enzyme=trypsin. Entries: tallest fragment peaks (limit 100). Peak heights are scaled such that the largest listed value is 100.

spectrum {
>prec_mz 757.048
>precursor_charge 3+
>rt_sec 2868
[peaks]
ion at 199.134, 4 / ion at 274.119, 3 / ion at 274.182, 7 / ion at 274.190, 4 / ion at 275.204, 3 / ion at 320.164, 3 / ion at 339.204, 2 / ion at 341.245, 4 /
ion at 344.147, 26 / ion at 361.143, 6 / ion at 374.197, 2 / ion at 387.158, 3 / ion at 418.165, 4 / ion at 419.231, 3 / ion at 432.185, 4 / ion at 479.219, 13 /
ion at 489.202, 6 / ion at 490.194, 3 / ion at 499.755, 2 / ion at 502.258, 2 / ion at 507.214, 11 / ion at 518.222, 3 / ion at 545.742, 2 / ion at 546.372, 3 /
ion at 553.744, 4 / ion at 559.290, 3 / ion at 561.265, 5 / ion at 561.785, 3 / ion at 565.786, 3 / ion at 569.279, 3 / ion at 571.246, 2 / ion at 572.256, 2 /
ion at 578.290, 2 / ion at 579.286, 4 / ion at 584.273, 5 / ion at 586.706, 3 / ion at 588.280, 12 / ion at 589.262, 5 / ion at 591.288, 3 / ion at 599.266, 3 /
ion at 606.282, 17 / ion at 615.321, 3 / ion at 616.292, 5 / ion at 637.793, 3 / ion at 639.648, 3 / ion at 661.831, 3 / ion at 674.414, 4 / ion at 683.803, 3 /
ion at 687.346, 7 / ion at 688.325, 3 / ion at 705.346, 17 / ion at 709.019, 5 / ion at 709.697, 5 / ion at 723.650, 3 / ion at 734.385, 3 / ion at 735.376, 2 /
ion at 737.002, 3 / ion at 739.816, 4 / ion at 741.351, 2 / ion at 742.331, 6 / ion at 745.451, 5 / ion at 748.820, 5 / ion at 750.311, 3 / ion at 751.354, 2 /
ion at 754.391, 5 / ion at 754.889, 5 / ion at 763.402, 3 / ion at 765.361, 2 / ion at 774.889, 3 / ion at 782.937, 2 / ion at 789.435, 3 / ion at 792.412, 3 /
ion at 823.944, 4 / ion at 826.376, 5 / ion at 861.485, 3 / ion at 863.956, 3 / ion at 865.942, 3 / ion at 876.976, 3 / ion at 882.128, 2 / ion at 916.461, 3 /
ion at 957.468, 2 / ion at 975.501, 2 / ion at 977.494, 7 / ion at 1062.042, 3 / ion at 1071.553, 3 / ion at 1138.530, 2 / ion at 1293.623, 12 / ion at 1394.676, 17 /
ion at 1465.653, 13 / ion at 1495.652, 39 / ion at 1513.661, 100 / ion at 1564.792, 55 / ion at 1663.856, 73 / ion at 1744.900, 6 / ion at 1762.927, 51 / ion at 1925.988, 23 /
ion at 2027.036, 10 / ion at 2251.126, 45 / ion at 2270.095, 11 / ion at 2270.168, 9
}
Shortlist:
1. GANTYVVGITGNFDDAQTAVKK	almost certain, 99%
Modifications: none
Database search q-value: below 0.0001
Precursor neutral mass: 2268.122 Da
Labelled peaks:
y2	275.204
a5	479.219
b5-H2O	489.202
b5-NH3	490.194
b5	507.214
y10 2+	561.785
a6	578.290
b6-H2O	588.280
b6-NH3	589.262
b6	606.282
y6	674.414
b7-H2O	687.346
b7-NH3	688.325
b7	705.346
y7	745.451
y14 2+	754.391
y14 2+ 13C	754.889
y9	975.501
y20-H2O 2+	1062.042
y12	1293.623
y13	1394.676
y15	1564.792
y16	1663.856
y17-H2O	1744.900
y17	1762.927
y18	1925.988
y19	2027.036